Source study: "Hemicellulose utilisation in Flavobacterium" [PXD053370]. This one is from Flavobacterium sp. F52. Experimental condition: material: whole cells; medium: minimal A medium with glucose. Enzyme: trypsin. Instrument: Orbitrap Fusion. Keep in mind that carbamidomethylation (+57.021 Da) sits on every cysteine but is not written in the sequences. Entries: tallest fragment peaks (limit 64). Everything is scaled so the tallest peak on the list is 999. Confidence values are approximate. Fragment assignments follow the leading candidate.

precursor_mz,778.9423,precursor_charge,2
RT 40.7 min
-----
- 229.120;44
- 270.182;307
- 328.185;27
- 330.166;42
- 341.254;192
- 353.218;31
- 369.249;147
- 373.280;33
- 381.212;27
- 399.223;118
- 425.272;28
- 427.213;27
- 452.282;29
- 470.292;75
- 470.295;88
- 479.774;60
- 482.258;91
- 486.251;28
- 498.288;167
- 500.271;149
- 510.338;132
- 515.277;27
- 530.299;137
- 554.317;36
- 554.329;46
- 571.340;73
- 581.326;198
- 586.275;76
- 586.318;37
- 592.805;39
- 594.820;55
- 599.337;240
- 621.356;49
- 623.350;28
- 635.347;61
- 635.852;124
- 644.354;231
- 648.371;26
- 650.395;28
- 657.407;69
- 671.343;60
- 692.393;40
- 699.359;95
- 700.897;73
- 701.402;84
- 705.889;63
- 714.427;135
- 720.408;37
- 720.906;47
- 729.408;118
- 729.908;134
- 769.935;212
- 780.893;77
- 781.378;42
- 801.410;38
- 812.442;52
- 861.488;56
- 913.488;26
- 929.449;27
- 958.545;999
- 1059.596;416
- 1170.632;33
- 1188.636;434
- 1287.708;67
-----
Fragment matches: 270.182: b(3), 330.166: int. VET, 341.254: a(4), 369.249: b(4), 373.280: y(3), 399.223: int. GLVE, 470.295: a(5), 479.774: y(8)^2, 498.288: b(5), 510.338: y(4), 530.299: y(9)^2, 571.340: a(6), 581.326: b(6)-18, 586.275: int. PFGFH, 592.805: b(11)^2, 594.820: y(10)^2, 599.337: b(6), 635.347: y(11)-18^2, 644.354: y(11)^2, 657.407: y(5), 699.359: int. PFGFHI, 700.897: y(12)^2, 701.402: y(12)^2 isotope, 705.889: b(13)^2, 714.427: y(6), 720.408: y(13)-18^2, 720.906: y(13)-18^2 isotope, 729.408: y(13)^2, 729.908: y(13)^2 isotope, 769.935: precursor-18^2, 861.488: y(7), 958.545: y(8), 1059.596: y(9), 1170.632: y(10)-18, 1188.636: y(10), 1287.708: y(11)
Match: VGLVETPFGFHIIK [confident, 99%]
PTMs: none; Molecular formula: C76H117N17O18; Theoretical neutral mass: 1555.8762 Da; Intensity explained: 81%; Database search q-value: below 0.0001; Observed mass: 1555.870 Da; Order taken from the database: none